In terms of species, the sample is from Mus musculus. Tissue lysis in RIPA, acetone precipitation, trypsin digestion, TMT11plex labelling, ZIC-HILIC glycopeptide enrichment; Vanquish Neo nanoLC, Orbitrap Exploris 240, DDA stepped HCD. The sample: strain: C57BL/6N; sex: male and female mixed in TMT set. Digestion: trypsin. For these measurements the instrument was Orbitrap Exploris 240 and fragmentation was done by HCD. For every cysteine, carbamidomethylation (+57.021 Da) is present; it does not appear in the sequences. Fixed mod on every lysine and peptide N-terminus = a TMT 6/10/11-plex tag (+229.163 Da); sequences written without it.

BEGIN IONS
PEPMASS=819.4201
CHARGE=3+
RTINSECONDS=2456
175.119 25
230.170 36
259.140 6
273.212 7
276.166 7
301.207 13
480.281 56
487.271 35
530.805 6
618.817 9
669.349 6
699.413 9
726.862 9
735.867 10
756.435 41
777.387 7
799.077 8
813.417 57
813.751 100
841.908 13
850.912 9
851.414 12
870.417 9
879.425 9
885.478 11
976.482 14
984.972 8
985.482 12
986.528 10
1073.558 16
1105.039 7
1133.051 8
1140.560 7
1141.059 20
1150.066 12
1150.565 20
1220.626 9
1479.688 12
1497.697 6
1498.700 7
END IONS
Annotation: -
Assignment: no reliable match